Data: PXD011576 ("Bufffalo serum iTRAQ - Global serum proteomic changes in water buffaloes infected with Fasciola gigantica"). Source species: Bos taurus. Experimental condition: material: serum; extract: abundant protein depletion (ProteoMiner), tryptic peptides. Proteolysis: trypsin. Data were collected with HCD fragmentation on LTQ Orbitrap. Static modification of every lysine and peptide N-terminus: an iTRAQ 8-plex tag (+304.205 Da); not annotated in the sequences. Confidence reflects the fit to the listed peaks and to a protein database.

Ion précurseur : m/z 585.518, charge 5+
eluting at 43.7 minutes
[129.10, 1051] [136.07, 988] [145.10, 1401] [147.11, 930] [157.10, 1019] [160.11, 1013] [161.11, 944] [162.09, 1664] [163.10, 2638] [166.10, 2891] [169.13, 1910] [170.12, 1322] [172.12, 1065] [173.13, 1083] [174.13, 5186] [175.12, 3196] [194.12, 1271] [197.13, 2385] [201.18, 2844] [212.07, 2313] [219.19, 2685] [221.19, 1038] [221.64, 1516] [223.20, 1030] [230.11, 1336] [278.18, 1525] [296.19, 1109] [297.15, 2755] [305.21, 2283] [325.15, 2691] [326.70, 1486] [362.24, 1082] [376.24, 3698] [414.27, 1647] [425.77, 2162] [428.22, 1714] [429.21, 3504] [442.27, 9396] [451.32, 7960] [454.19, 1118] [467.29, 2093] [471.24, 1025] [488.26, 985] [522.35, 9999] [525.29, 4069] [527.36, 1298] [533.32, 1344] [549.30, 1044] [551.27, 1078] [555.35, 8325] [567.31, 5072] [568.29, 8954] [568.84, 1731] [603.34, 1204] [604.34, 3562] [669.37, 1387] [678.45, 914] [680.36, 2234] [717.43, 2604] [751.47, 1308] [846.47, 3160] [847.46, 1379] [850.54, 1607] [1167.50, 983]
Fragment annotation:
b1(2+): 221.64
b2(2+): 278.18
int. PVV: 296.19
tag ion: 305.21
b3(2+): 326.70
b4(2+): 376.24
a1: 414.27
b5(2+): 425.77
b1: 442.27
y1: 451.32
b6-H2O(2+): 467.29
y2: 522.35
a2: 527.36
b2: 555.35
b9-H2O(2+): 603.34
b10(2+): 669.37
y4: 678.45
b4: 751.47
b5: 850.54
Peptide matches:
1. HIPVVTQGSNVQSLTQDDGVAK, carrying a sodium ion in place of a proton (+21.982 Da) at an undetermined site 90%
Source protein: Complement C3 (C3, Q2UVX4) | Protein positions: 385-406 | Precursor neutral mass: 2922.554 Da